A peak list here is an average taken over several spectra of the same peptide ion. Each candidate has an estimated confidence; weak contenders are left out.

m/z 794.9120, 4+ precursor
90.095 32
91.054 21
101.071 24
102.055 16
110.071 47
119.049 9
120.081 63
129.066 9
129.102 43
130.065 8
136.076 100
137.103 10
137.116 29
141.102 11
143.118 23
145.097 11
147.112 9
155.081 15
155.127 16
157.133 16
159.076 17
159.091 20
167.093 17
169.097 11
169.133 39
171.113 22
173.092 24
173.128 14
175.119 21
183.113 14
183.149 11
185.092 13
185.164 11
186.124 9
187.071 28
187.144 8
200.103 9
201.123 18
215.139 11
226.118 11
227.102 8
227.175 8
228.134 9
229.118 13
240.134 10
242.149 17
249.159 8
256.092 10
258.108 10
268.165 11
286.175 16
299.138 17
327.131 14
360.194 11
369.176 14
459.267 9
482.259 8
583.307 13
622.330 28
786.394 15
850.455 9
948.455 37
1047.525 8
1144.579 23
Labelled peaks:
imm Q	101.071
imm E	102.055
imm Y	136.076
a2	145.097
b2-H2O	155.081
b2	173.092
y1	175.119
b3-H2O	268.165
b3	286.175
int(PVY)	360.194
y4	459.267
y5	622.330
y7	948.455
y8	1047.525
y9	1144.579
Best candidate: TALYTK[+57.0215]AEQQLDKDSAIVPVYYYVNAR
Reliability: less likely
Close rivals: TALYTKAEQQLDK[+57.0215]DSAIVPVYYYVNAR - less likely; TALYTKAE[+57.0215]QQLDKDSAIVPVYYYVNAR - less likely; TALYTKAEQQLDKD[+57.0215]SAIVPVYYYVNAR - less likely
Same sequence; the site is what is uncertain.
Source protein: Periplasmic oligopeptide-binding protein OppA (oppA, P23843)
Protein positions: 489-515
Taxon: Escherichia coli

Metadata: The sample under study is from Escherichia coli. Fragmentation was done with HCD.